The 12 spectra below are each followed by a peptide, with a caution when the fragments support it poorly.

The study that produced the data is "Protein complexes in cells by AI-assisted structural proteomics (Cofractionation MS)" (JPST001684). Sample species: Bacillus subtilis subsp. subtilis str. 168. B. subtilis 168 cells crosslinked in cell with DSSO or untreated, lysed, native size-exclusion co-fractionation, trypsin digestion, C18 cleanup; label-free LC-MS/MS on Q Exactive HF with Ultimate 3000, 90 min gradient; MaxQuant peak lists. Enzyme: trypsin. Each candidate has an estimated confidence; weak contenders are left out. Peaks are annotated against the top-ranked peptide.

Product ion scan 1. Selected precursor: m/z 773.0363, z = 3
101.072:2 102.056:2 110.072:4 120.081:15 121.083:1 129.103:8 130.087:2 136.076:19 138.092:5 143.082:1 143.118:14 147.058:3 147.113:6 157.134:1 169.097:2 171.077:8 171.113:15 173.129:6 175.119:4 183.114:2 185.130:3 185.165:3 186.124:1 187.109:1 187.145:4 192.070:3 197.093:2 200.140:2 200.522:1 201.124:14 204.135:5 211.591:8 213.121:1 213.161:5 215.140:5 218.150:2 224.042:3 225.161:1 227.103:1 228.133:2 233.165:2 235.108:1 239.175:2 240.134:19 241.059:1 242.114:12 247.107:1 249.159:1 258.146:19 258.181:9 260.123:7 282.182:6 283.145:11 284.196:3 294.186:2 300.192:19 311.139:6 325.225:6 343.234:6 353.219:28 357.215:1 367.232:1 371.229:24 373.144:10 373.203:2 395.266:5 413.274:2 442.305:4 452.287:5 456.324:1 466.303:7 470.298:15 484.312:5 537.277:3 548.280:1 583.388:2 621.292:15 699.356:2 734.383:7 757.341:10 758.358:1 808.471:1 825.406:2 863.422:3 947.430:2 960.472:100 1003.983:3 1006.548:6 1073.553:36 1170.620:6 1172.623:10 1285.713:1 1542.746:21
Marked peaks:
147.113	y_1
373.203	y_3
187.109	y_3^2
1172.623	y_10
825.406	y_14^2
947.430	y_16^2
1003.983	y_17^2
311.139	b_2
129.103	y_1-18
130.087	y_1-17
283.145	a_2
102.056	Imm-E
120.081	Imm-F
136.076	Imm-Y
121.083	Imm-F+i
Assignment: YFLEDGSWFC[+71.0371]LR[+14.0157]PSGTEPK (confidence 0.20) or YFLEDGSWFC[+71.0371]LRPSGTE[+14.0157]PK (confidence 0.10) or other (confidence 0.70)
Measured neutral mass: 2316.087 Da

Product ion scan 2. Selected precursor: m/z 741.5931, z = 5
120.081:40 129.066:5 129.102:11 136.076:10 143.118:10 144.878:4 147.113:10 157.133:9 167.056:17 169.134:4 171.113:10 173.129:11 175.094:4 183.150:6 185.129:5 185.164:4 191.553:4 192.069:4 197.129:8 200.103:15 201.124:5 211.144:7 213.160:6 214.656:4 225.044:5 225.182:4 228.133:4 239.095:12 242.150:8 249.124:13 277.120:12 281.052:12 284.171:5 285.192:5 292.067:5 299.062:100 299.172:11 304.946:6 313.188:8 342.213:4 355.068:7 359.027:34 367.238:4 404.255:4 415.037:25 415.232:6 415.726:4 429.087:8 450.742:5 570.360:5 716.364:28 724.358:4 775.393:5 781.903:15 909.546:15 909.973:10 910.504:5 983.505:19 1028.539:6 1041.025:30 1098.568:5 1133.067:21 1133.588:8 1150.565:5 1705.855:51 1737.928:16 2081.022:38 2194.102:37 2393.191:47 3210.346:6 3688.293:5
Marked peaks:
147.113	y_1
284.171	y_2
1150.565	y_9
781.903	y_13^2
1705.855	y_14
909.973	y_15^2
983.505	y_16^2
2081.022	y_17
1041.025	y_17^2
2194.102	y_18
1133.067	y_19^2
2393.191	y_21
277.120	b_2
716.364	b_7
1028.539	b_11
129.102	y_1-18
775.393	y_6-18
249.124	a_2
129.066	AG internal
143.118	IG-28 internal
157.133	IA-28 internal
171.113	IG internal
173.129	IS-28 internal
183.150	PI-28 internal
185.129	IA internal
200.103	AGA internal
201.124	IS internal
211.144	PI internal
228.133	GLG internal
242.150	IAG internal
299.172	GAIG internal
313.188	IAGA internal
120.081	Imm-F
Assignment: FEAGTPIIAGAIGLGAAIDFLE[+14.0157]EIGLDEISRHEHK (confidence 0.40) or other (confidence 0.60)
Measured neutral mass: 3702.929 Da

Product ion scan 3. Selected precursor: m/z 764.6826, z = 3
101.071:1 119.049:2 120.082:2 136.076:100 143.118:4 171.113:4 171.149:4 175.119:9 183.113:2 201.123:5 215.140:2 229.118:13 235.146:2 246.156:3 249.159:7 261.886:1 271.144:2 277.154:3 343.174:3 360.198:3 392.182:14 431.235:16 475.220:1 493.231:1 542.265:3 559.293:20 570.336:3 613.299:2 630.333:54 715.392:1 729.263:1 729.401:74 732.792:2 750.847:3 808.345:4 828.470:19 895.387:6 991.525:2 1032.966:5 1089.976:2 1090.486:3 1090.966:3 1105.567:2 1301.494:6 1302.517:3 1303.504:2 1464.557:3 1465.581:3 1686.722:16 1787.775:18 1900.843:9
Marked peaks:
175.119	y_1
246.156	y_2
360.198	y_3
431.235	y_4
559.293	y_5
630.333	y_6
729.401	y_7
828.470	y_8
991.525	y_9
1105.567	y_10
750.847	y_13^2
808.345	y_14^2
1686.722	y_15
1787.775	y_16
1900.843	y_17
1089.976	y_19^2
229.118	b_2
392.182	b_3
1301.494	b_11
1464.557	b_12
343.174	y_3-17
542.265	y_5-17
613.299	y_6-17
201.123	a_2
143.118	VA-28 internal
171.113	VA internal
215.140	LT internal
249.159	YL-28 internal
277.154	YL internal
493.231	DYLT internal
101.071	Imm-Q
136.076	Imm-Y
1090.486	y_19^2+i
Assignment: IDYLTADEEDNYVVAQANAR with a sodium ion in place of a proton (+21.982 Da) (unlocalised) (confidence 0.90)
Protein: DNA-directed RNA polymerase subunit beta (rpoB, P37870) | Position in protein: 561-580 | Measured neutral mass: 2291.026 Da

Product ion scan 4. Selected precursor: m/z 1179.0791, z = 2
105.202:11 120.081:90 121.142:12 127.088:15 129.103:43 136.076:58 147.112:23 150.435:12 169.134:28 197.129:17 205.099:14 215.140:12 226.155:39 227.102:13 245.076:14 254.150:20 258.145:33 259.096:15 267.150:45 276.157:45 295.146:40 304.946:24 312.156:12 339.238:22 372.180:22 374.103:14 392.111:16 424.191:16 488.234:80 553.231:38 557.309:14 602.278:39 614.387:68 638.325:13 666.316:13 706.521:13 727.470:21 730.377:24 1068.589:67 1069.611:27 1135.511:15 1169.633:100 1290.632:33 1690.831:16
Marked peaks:
147.112	y_1
276.157	y_2
488.234	y_4
602.278	y_5
730.377	y_6
1290.632	y_11
1690.831	y_14
295.146	b_2
424.191	b_3
553.231	b_4
666.316	b_5
129.103	y_1-18
258.145	y_2-18
267.150	a_2
638.325	a_5
245.076	DE internal
372.180	EEI internal
120.081	Imm-F
Assignment: FFEEIC[+71.0371]LLDQAFVKNPDEK as its M+1 isotope (confidence 0.90)
Protein: Elongation factor Ts (tsf, P80700) | Position in protein: 234-252 | Measured neutral mass: 2356.144 Da (M+1 peak)

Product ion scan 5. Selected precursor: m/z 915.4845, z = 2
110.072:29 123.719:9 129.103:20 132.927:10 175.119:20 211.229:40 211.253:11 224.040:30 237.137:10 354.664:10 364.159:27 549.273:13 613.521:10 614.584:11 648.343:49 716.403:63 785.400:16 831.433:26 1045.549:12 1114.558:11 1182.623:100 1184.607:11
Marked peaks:
175.119	y_1
716.403	y_8
831.433	y_9
1045.549	y_11
1182.623	y_12
549.273	b_5
648.343	b_6
785.400	b_7
1114.558	b_10
364.159	PEH internal
110.072	Imm-H
Assignment: GKPEHVHTLN[+0.9840]GSGLAVGR (confidence 0.90)
Error: +0.0 ppm | Intensity explained: 68% | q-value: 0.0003 | Protein: Serine--tRNA ligase (serS, P37464) | Position in protein: 374-391 | Measured neutral mass: 1828.954 Da

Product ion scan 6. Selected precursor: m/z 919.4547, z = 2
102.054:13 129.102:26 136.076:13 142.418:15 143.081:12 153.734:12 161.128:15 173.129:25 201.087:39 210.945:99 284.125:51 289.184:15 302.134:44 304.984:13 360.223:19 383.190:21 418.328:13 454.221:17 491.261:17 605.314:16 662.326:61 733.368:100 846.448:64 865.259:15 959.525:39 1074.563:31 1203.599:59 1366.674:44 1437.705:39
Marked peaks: no assignments
Assignment: no confident match
Measured neutral mass: 1836.895 Da

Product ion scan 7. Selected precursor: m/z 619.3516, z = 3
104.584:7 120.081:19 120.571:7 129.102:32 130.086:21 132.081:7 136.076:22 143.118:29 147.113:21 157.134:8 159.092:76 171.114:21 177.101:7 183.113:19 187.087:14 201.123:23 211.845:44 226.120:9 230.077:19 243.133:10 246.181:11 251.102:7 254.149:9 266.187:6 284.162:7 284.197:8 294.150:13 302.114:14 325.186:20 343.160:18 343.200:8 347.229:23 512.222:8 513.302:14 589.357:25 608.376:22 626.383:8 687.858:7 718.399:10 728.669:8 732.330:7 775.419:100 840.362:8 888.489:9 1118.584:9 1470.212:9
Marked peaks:
147.113	y_1
246.181	y_2
347.229	y_3
589.357	y_5
718.399	y_6
775.419	y_7
171.114	b_2
343.200	b_4
513.302	b_6
626.383	b_7
129.102	y_1-18
130.086	y_1-17
254.149	b_3-18
325.186	b_4-18
608.376	b_7-18
143.118	a_2
183.113	TV-18 internal
201.123	TV internal
230.077	GGD internal
243.133	VE[+14.0157] internal
284.197	IGL internal
343.160	LGGD internal
Assignment: VATAIGLLGGDIGEVE[+14.0157]TVK (confidence 0.85) or other (confidence 0.15)
Error: +1.5 ppm | Intensity explained: 59% | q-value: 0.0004 | Protein: NAD-dependent malic enzyme 1 (mleA, P54572) | Position in protein: 24-42 | Measured neutral mass: 1855.033 Da

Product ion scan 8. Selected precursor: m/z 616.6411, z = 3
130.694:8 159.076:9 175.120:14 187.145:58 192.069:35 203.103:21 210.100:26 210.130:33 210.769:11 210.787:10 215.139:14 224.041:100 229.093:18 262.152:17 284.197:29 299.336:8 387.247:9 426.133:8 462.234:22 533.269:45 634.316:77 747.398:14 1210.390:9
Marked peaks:
175.120	y_1
262.152	y_2
462.234	y_4
533.269	y_5
634.316	y_6
747.398	y_7
215.139	b_2
187.145	a_2
159.076	SA internal
229.093	NN internal
Assignment: TINNLSASGENLTAAESR (confidence 0.90)
Error: -0.3 ppm | Intensity explained: 49% | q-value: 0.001 | Protein: Flagellin (hag, P02968) | Position in protein: 245-262 | Measured neutral mass: 1846.901 Da

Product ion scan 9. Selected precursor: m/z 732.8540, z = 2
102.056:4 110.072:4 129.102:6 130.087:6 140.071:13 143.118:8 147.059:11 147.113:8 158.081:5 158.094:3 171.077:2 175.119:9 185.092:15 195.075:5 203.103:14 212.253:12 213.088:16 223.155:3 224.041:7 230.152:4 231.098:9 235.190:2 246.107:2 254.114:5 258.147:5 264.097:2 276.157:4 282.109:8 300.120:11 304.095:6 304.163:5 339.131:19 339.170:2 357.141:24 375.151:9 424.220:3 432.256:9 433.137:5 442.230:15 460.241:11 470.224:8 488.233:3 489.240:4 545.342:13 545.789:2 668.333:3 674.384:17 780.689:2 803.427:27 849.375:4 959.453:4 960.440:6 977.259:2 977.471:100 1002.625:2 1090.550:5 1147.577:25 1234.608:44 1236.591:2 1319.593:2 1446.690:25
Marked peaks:
147.113	y_1
276.157	y_2
432.256	y_3
545.342	y_4
674.384	y_5
803.427	y_6
977.471	y_7
489.240	y_7^2
1090.550	y_8
1147.577	y_9
1234.608	y_10
668.333	y_11^2
231.098	b_2
375.151	b_4
488.233	b_5
129.102	y_1-18
130.087	y_1-17
258.147	y_2-18
959.453	y_7-18
960.440	y_7-17
213.088	b_2-18
300.120	b_3-18
357.141	b_4-18
470.224	b_5-18
102.056	a_1
203.103	a_2
460.241	a_5
246.107	TSG internal
304.095	C[+71.0371]E internal
433.137	C[+71.0371]EE internal
Assignment: Q[+0.9840]TSGIC[+71.0371]EELREK (confidence 0.90)
Protein: Glycerol kinase (glpK, P18157) | Position in protein: 106-117 | Measured neutral mass: 1463.693 Da

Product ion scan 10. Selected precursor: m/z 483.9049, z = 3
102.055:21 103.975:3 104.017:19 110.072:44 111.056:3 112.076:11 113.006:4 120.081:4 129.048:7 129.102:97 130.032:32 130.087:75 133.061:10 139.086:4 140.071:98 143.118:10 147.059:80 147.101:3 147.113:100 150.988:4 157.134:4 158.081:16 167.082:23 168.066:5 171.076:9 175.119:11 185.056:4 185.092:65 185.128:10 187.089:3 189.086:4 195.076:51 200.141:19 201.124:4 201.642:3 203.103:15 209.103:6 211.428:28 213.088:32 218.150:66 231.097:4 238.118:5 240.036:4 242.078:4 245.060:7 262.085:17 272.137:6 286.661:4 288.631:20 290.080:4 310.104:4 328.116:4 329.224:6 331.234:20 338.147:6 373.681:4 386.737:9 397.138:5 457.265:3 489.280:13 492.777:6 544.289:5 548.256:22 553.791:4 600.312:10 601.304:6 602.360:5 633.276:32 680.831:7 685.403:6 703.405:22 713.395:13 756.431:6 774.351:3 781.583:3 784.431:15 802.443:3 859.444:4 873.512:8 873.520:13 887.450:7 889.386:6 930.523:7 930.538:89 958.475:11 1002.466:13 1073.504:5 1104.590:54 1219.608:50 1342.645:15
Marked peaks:
147.113	y_1
218.150	y_2
331.234	y_3
329.224	y_6^2
386.737	y_7^2
873.512	y_8
930.538	y_9
1104.590	y_10
1219.608	y_11
231.097	b_2
129.102	y_1-18
130.087	y_1-17
200.141	y_2-18
201.124	y_2-17
601.304	y_11-18^2
213.088	b_2-18
328.116	b_3-18
102.055	a_1
203.103	a_2
Assignment: ETDC[+71.0371]GTDRGILAK (confidence 0.90)
Protein: DNA-directed RNA polymerase subunit beta' (rpoC, P37871) | Position in protein: 815-827 | Measured neutral mass: 1448.693 Da

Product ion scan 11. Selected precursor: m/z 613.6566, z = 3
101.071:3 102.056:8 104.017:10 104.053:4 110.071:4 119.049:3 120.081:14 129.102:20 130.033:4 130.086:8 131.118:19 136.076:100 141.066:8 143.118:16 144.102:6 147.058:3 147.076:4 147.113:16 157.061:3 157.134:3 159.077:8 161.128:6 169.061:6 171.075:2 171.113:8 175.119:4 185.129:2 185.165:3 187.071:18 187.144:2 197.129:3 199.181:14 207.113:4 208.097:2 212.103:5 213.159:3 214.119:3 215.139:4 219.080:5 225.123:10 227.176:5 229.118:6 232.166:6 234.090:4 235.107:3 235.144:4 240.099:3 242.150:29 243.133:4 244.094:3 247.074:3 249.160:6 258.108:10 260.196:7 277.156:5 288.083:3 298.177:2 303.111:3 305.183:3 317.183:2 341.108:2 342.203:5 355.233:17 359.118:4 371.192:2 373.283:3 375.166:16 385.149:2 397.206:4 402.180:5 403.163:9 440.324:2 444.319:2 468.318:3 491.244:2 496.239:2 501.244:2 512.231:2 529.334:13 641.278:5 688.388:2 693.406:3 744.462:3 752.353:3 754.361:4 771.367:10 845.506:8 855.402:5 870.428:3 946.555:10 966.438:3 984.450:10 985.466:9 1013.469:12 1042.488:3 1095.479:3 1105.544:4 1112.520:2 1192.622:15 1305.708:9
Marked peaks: no assignments
Assignment: no reliable match
Measured neutral mass: 1837.948 Da

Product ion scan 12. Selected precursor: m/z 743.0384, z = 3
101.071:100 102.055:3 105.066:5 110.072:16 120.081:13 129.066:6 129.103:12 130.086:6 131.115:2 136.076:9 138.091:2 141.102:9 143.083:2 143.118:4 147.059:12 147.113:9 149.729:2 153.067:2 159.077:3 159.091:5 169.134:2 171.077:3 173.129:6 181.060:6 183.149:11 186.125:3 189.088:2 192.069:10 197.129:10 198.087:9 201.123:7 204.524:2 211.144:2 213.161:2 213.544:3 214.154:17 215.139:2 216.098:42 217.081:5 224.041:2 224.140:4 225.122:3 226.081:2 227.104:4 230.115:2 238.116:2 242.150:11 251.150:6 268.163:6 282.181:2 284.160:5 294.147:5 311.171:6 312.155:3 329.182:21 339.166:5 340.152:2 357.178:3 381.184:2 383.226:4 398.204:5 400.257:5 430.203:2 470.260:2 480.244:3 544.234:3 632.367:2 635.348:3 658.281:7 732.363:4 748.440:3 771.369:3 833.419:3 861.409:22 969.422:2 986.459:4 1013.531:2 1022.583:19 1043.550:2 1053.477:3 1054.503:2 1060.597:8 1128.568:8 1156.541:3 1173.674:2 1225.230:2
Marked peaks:
147.113	y_1
544.234	y_5
658.281	y_6
771.369	y_7
986.459	y_9
1156.541	y_11
732.363	b_6
861.409	b_7
1128.568	b_10
129.103	y_1-18
130.086	y_1-17
969.422	y_9-17
1054.503	b_9-17
833.419	b_15-18^2
102.055	Imm-E
120.081	Imm-F
Assignment: AIRDEFEPIGLNTLNN[-17.0265]NGEK (confidence 0.15) or AIRDEFEPIGLNTLNNN[-17.0265]GEK (confidence 0.15) or AIRDEFEPIGLNTLN[-17.0265]NNGEK (confidence 0.05) or other (confidence 0.65)
Measured neutral mass: 2226.093 Da